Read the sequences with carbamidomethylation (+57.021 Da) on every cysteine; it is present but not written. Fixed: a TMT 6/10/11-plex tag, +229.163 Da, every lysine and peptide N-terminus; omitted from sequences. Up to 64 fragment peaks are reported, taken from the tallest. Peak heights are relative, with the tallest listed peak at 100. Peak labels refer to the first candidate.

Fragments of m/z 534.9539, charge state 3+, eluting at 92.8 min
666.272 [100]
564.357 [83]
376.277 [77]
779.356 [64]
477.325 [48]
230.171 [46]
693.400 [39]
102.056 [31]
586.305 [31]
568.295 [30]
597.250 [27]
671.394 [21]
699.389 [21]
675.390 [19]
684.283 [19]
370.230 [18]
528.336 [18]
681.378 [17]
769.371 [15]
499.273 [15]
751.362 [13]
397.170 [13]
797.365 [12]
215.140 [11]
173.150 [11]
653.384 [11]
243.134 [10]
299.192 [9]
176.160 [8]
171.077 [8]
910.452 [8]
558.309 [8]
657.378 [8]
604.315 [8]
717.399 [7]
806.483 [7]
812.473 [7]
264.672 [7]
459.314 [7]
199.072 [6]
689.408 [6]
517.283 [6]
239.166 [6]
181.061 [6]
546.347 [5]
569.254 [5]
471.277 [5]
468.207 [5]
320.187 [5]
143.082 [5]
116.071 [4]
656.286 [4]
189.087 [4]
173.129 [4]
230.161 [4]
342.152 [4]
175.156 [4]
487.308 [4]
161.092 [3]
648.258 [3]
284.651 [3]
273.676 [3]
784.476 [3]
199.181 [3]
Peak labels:
* 376.277 = y1
* 477.325 = y2
* 239.166 = y2^2
* 564.357 = y3
* 693.400 = y4
* 806.483 = y5
* 397.170 = b1
* 468.207 = b2
* 597.250 = b3
* 684.283 = b4
* 797.365 = b5
* 910.452 = b6
* 459.314 = y2-H2O
* 230.161 = y2-H2O^2
* 546.347 = y3-H2O
* 273.676 = y3-H2O^2
* 675.390 = y4-H2O
* 370.230 = b2-H3PO4
* 499.273 = b3-H3PO4
* 586.305 = b4-H3PO4
* 666.272 = b4-H2O
* 699.389 = b5-H3PO4
* 779.356 = b5-H2O
* 812.473 = b6-H3PO4
* 569.254 = a3
* 656.286 = a4
* 769.371 = a5
* 161.092 = internal-ST-CO
* 171.077 = internal-ST-H2O
* 189.087 = internal-ST
* 215.140 = internal-LE-CO
* 243.134 = internal-LE
* 102.056 = E immonium
* 230.171 = intact tag
Putative peptide: S(ph)AESLLESTK
Estimated confidence: secure, 99%
Not ruled out: none in contention
Error: +5.0 ppm
Explained intensity: 76%
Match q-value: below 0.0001
From protein: Sorbin and SH3 domain-containing protein 1 (Sorbs1, Q62417)
Taxon: Mus musculus
Measured neutral mass: 1601.840 Da
Order not shown by the fragments: none

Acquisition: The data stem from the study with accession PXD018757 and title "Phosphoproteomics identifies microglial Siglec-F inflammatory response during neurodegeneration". Taxon: Mus musculus. Sample conditions: method: TMT labelled, phosphopeptide enrichment, LC-MS/MS. The enzyme used for digestion was trypsin. Method used for fragmentation: HCD.